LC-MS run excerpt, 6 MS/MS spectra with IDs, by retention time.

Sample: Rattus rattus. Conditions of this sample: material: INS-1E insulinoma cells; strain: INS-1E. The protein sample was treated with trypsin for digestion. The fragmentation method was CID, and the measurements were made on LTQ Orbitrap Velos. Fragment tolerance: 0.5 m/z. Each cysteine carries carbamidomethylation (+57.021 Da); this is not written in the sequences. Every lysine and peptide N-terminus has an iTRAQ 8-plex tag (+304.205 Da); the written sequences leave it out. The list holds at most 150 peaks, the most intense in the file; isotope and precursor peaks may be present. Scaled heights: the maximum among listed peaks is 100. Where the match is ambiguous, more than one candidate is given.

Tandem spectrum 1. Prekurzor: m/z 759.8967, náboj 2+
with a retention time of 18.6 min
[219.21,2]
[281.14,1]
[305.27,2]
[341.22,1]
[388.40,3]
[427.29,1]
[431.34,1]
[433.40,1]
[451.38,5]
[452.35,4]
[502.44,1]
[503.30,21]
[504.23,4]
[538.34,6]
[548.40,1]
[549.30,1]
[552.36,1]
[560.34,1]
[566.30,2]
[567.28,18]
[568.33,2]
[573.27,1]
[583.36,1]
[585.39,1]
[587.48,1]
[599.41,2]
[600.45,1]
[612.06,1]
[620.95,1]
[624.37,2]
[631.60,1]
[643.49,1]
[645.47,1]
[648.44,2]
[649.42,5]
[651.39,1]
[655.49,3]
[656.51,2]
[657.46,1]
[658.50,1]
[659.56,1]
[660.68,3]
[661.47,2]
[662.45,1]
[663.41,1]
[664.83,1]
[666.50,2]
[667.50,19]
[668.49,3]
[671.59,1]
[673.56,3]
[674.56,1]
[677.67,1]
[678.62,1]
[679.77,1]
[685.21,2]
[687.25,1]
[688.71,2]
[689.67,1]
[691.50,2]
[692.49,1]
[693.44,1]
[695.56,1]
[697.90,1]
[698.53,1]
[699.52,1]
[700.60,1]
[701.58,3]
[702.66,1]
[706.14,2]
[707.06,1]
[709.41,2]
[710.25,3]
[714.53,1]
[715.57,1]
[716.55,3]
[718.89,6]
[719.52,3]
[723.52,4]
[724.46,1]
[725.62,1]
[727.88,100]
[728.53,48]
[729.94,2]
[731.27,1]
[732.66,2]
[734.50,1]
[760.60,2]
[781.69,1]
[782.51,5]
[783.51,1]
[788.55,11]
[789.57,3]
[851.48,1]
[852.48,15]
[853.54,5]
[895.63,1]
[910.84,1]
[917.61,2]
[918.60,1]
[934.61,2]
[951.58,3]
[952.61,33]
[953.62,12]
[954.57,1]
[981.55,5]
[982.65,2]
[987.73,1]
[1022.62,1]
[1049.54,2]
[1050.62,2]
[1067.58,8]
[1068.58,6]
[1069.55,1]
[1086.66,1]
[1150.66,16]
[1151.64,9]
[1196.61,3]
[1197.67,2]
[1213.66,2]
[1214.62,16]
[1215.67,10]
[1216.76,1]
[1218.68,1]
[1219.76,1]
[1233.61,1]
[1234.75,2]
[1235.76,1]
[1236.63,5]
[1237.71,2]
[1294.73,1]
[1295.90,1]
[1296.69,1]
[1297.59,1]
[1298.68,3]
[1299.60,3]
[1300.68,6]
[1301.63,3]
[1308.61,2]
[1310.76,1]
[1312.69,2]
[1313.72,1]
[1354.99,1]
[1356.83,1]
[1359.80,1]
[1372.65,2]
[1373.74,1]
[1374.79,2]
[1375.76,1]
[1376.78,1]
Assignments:
y1	451.38
y2	538.34
y3	667.50
y4	782.51
y6	952.61
y7	1067.58
b1	452.35
b2	567.28
b5	852.48
b6	981.55
b7	1068.58
y3-H2O	649.42
b4-H2O	719.52
b2 13C	568.33
y3 13C	668.49
y4 13C	783.51
b5 13C	853.54
y6 13C	953.62
b6 13C	982.65
b7 13C	1069.55
Likeliest peptide: M(ox)N(deam)GLDESK
Certainty: confident, 99%
Elemental formula: C49[13C]14H107N15[15N]2O23S

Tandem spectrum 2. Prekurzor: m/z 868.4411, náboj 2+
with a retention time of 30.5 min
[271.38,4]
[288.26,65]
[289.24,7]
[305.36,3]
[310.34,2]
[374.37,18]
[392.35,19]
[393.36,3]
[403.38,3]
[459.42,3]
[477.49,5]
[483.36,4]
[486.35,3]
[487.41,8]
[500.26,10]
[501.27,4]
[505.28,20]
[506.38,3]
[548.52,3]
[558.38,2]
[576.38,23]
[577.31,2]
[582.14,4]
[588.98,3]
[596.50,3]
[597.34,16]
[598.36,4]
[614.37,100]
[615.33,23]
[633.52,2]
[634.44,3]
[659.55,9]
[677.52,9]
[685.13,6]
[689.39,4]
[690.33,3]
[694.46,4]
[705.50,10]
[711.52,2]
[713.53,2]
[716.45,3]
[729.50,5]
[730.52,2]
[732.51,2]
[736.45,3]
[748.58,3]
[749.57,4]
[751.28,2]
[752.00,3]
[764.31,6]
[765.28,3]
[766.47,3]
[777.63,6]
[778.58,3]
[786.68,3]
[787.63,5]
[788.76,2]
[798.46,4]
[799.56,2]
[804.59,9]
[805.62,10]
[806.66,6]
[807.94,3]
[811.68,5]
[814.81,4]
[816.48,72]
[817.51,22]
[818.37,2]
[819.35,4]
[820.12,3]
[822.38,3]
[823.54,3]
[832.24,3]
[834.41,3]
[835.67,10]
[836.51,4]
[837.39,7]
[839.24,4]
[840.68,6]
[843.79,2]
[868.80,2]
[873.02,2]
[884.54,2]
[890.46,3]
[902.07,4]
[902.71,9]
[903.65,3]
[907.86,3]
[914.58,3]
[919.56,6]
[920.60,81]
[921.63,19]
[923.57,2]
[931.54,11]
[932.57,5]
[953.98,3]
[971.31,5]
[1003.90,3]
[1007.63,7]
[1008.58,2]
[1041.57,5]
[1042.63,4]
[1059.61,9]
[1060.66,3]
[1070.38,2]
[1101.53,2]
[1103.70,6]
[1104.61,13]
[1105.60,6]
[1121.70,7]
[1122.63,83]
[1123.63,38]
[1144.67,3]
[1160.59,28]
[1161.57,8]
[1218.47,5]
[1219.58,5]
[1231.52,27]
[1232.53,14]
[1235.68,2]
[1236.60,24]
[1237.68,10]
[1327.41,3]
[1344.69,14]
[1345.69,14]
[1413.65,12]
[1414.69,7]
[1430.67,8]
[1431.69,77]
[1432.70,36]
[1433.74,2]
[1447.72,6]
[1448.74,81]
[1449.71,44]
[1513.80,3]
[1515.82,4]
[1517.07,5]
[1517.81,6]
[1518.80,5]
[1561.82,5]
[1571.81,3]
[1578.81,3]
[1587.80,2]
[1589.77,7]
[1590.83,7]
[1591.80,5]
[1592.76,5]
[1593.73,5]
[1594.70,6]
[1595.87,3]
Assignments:
y2	288.26
y3	403.38
y4	500.26
y5	614.37
y6	729.50
y7	816.48
y8	931.54
y9	1059.61
y10	1160.59
y11	1231.52
y12	1344.69
b1	392.35
b2	505.28
b3	576.38
b4	677.52
b5	805.62
b6	920.60
b7	1007.63
b8	1122.63
b9	1236.60
b11	1448.74
b12	1561.82
y4-NH3	483.36
y5-NH3	597.34
y7-H2O	798.46
y9-H2O	1041.57
b2-H2O	487.41
b3-H2O	558.38
b4-H2O	659.55
b8-H2O	1104.61
b11-NH3	1431.69
a3	548.52
a5	777.63
b1 13C	393.36
y4 13C	501.27
b2 13C	506.38
b3 13C	577.31
y5-NH3 13C	598.36
y5 13C	615.33
y6 13C	730.52
y7-H2O 13C	799.56
b5 13C	806.66
y7 13C	817.51
b6 13C	921.63
y8 13C	932.57
b7 13C	1008.58
y9-H2O 13C	1042.63
y9 13C	1060.66
b8 13C	1123.63
y10 13C	1161.57
y11 13C	1232.53
b9 13C	1237.68
y12 13C	1345.69
b11-NH3 13C	1432.70
b11 13C	1449.71
Likeliest peptide: SLATQDSDNPDLR
Certainty: confident, 99%
Elemental formula: C64[13C]7H118N21[15N]O28

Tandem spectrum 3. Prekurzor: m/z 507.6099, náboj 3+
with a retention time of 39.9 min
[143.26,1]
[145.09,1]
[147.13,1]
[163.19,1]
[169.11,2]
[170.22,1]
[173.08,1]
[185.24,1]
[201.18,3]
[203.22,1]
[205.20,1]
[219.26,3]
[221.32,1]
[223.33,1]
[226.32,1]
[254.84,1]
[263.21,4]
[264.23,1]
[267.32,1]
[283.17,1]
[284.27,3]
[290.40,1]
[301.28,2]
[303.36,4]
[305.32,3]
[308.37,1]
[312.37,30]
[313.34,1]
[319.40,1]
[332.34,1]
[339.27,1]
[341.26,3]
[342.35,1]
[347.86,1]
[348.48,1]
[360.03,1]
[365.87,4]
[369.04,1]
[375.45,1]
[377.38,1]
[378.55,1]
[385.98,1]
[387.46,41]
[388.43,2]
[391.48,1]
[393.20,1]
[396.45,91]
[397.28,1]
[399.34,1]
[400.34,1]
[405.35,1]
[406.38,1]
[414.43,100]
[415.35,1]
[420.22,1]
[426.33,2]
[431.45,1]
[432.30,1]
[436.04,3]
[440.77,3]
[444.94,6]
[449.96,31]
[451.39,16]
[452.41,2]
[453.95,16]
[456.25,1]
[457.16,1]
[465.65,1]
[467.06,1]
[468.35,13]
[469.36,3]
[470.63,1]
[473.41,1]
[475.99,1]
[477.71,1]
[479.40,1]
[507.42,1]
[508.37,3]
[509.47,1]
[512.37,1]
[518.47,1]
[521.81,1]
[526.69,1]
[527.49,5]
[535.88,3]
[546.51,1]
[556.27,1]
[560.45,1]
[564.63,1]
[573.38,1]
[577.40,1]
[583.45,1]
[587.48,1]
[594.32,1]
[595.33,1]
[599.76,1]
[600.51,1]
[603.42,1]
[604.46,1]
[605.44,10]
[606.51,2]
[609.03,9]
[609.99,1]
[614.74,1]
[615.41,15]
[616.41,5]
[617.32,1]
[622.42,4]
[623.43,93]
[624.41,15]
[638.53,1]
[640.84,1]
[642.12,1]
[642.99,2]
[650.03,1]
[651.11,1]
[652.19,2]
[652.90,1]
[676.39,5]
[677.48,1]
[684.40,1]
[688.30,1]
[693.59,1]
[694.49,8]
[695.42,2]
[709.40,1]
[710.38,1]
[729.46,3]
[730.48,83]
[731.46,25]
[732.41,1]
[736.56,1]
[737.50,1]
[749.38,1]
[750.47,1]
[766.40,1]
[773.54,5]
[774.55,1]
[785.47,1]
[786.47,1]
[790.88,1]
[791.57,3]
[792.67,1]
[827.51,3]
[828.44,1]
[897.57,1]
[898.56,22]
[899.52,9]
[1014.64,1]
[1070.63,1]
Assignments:
y1	451.39
y3	623.43
y3 2+	312.37
y4	694.49
y5	791.57
y5 2+	396.45
y6 2+	453.95
b1	468.35
b2	615.41
b3	730.48
b4	827.51
b4 2+	414.43
b5	898.56
b5 2+	449.96
b7 2+	535.88
y3-H2O	605.44
y6-H2O 2+	444.94
b5-H2O 2+	440.77
y1 13C	452.41
b1 13C	469.36
y3-H2O 13C	606.51
b2 13C	616.41
y3 13C	624.41
y4 13C	695.42
b3 13C	731.46
y5 13C	792.67
b4 13C	828.44
b5 13C	899.52
Likeliest peptide: YFDPAN(deam)GK
Certainty: fairly confident, 95%
Elemental formula: C56[13C]14H105N15[15N]2O20

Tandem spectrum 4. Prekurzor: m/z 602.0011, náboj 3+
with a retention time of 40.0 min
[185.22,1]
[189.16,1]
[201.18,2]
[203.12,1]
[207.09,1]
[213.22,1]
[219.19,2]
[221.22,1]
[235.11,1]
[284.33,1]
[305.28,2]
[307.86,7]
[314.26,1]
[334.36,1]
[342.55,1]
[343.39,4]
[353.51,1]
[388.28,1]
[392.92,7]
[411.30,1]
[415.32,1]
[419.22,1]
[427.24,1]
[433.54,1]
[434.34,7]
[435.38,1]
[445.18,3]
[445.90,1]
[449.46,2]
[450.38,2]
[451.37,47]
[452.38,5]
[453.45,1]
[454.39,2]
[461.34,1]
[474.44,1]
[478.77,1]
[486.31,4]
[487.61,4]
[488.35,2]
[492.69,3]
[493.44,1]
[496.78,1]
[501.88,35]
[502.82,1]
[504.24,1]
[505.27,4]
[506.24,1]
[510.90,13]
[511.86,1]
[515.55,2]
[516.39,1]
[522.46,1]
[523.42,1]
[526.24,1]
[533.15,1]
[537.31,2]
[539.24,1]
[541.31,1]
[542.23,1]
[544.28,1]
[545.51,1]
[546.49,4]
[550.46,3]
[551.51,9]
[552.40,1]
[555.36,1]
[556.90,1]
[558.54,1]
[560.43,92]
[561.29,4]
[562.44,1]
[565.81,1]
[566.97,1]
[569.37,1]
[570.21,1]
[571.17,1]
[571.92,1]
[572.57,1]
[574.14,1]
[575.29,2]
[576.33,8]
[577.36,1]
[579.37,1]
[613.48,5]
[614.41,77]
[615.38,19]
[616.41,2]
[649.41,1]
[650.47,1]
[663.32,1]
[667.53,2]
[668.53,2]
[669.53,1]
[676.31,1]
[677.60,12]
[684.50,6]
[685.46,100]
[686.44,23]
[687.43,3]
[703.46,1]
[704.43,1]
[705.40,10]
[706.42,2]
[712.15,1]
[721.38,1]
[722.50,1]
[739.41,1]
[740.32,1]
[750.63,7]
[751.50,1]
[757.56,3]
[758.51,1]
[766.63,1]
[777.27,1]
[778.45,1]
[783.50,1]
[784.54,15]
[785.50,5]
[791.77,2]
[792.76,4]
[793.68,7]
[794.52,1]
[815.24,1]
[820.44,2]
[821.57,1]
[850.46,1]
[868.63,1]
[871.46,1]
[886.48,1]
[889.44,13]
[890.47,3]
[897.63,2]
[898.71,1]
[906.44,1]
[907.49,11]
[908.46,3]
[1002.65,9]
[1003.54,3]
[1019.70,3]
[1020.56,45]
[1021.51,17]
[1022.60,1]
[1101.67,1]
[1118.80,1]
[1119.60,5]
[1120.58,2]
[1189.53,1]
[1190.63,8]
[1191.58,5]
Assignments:
y1	451.37
y2	614.41
y2 2+	307.86
y3	685.46
y3 2+	343.39
y4	784.54
y4 2+	392.92
y5 2+	449.46
y7 2+	550.46
b2	505.27
b3	576.33
b4	705.40
b5	820.44
b6	907.49
b6 2+	454.39
b7	1020.56
b7 2+	510.90
b8	1119.60
b8 2+	560.43
b9	1190.63
b6-H2O	889.44
b7-H2O 2+	501.88
b8-H2O 2+	551.51
b10 2+ or y10-NH3 2+	677.60
y1 13C	452.38
b2 13C	506.24
b3 13C	577.36
y2 13C	615.38
y3 13C	686.44
b4 13C	706.42
y4 13C	785.50
b5 13C	821.57
b6 13C	908.46
b7 13C	1021.51
b8 13C	1120.58
b9 13C	1191.58
Likeliest peptide: EAAEN(deam)SLVAYK
Certainty: confident, 99%
Elemental formula: C66[13C]14H130N18[15N]2O26

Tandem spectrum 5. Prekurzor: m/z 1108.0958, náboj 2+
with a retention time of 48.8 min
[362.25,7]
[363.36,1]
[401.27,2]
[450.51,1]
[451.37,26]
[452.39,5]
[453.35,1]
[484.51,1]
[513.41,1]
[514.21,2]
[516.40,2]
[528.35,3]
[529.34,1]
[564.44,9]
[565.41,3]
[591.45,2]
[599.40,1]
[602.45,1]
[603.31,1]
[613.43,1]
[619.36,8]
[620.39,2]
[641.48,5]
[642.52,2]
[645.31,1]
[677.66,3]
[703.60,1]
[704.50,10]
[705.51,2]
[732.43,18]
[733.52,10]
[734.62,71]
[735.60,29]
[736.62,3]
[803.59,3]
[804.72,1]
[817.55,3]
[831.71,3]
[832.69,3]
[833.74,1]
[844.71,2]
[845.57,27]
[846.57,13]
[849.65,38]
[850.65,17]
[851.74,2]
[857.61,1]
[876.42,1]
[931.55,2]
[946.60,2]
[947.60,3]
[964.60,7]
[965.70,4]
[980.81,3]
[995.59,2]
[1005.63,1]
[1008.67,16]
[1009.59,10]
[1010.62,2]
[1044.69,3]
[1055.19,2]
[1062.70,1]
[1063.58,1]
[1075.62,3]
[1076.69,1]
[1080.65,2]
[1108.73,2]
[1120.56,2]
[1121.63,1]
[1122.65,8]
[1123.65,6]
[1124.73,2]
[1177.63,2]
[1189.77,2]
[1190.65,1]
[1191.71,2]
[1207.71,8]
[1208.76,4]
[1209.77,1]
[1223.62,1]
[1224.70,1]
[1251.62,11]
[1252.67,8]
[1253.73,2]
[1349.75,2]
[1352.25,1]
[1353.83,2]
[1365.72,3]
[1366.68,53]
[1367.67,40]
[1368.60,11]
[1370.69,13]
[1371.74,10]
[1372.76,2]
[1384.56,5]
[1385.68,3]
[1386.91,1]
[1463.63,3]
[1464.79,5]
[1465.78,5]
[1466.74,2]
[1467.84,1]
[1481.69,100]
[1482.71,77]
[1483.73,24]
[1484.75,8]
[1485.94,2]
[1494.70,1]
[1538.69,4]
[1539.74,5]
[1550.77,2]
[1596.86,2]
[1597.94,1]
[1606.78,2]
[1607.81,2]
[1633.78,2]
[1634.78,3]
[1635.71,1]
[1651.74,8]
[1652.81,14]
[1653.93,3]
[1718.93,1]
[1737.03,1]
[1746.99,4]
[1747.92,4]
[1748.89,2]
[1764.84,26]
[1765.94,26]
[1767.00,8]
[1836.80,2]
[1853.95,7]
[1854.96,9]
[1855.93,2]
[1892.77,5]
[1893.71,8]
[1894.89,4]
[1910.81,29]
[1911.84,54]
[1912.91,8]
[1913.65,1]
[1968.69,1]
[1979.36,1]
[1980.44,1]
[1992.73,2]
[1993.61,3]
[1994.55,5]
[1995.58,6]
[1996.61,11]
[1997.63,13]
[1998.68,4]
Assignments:
y1	451.37
y2	564.44
y3	677.66
y4	734.62
y5	849.65
y6	964.60
y8	1207.71
y9	1370.69
y13	1853.95
b1	362.25
b3	619.36
b4	732.43
b5	845.57
b6	1008.67
b7	1122.65
b8	1251.62
b9	1366.68
b10	1481.69
b11	1538.69
b12	1651.74
b13	1764.84
y6-NH3	947.60
y7-H2O	1075.62
y10-H2O	1465.78
b9-NH3	1349.75
b10-H2O	1463.63
b10-NH3	1464.79
b12-H2O	1633.78
b12-NH3	1634.78
b13-H2O	1746.99
a4	704.50
a5	817.55
b1 13C	363.36
y1 13C	452.39
y2 13C	565.41
b3 13C	620.39
b4 13C	733.52
y4 13C	735.60
b5 13C	846.57
y5 13C	850.65
y6 13C	965.70
b6 13C	1009.59
b7 13C	1123.65
y8 13C	1208.76
b8 13C	1252.67
b9 13C	1367.67
y9 13C	1371.74
y10-H2O 13C	1466.74
b10 13C	1482.71
b11 13C	1539.74
b12-NH3 13C	1635.71
b13 13C	1765.94
y13 13C	1854.96
Likeliest peptide: GPCIIYNEDN(deam)GIIK
Certainty: confident, 99%
Elemental formula: C84[13C]14H159N23[15N]2O30S

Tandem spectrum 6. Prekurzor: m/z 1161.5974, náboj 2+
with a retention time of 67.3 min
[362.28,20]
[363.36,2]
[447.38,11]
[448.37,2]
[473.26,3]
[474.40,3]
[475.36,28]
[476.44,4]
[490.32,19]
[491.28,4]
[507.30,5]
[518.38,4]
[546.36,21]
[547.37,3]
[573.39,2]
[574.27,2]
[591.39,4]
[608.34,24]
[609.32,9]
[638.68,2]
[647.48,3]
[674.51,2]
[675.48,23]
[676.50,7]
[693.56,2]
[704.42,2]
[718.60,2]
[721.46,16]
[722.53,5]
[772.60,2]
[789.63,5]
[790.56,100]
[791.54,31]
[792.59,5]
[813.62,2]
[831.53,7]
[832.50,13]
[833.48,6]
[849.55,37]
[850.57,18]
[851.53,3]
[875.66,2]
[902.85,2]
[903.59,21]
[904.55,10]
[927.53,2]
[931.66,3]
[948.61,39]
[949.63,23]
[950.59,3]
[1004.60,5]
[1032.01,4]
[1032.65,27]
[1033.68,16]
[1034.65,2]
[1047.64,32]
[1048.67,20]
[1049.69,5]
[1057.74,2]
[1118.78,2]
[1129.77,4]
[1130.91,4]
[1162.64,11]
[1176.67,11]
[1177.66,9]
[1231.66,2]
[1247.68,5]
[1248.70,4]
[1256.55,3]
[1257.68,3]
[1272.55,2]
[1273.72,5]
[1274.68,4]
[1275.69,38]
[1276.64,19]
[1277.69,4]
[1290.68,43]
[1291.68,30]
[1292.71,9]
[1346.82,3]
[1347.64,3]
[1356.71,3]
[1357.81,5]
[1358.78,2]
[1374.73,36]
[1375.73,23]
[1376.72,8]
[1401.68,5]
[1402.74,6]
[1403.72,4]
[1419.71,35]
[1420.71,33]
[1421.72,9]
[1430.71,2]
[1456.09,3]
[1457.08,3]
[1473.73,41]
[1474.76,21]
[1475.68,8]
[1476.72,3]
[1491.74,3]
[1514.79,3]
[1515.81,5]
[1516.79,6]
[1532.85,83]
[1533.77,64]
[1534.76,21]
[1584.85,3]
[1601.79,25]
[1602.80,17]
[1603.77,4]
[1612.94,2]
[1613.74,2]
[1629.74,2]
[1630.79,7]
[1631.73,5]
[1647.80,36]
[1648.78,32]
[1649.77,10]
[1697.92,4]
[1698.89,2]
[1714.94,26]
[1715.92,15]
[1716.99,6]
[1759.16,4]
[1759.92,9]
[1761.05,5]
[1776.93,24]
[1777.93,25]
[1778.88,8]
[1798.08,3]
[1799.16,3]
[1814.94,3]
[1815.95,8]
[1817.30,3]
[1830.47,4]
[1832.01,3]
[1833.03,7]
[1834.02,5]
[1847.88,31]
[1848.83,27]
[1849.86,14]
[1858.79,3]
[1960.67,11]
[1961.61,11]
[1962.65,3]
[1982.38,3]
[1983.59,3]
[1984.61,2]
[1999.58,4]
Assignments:
y3	507.30
y4	608.34
y5	721.46
y6	849.55
y7	948.61
y8	1047.64
y9	1176.67
y10	1290.68
y11	1419.71
y12	1532.85
y13	1647.80
y14	1776.93
y15	1847.88
b1	362.28
b2	475.36
b3	546.36
b4	675.48
b5	790.56
b6	903.59
b7	1032.65
b9	1275.69
b10	1374.73
b11	1473.73
b12	1601.79
b13	1714.94
b14	1815.95
y3-NH3	490.32
y4-NH3	591.39
y5-NH3	704.42
y6-H2O	831.53
y6-NH3	832.50
y10-NH3	1273.72
y11-H2O	1401.68
y11-NH3	1402.74
y12-H2O	1514.79
y12-NH3	1515.81
y13-H2O	1629.74
y13-NH3	1630.79
y14-NH3	1759.92
b5-H2O	772.60
b10-H2O	1356.71
b10-NH3	1357.81
b12-NH3	1584.85
b13-NH3	1697.92
b14-H2O	1798.08
a2	447.38
a3	518.38
a4	647.48
a7	1004.60
a9	1247.68
b1 13C	363.36
b2 13C	476.44
y3-NH3 13C	491.28
b3 13C	547.37
y4 13C	609.32
b4 13C	676.50
y5 13C	722.53
b5 13C	791.54
y6-NH3 13C	833.48
y6 13C	850.57
b6 13C	904.55
y7 13C	949.63
b7 13C	1033.68
y8 13C	1048.67
y9 13C	1177.66
y10-NH3 13C	1274.68
b9 13C	1276.64
y10 13C	1291.68
b10-NH3 13C	1358.78
b10 13C	1375.73
y11-NH3 13C	1403.72
y11 13C	1420.71
b11 13C	1474.76
y12 13C	1533.77
b12 13C	1602.80
y13-NH3 13C	1631.73
y13 13C	1648.78
b13-NH3 13C	1698.89
b13 13C	1715.92
y14-NH3 13C	1761.05
y14 13C	1777.93
b14-H2O 13C	1799.16
y15 13C	1848.83
Likeliest peptide: GLAEDIENEVVQITW(diox)NR
Certainty: fairly confident, 85%
Elemental formula: C93[13C]7H160N27[15N]O35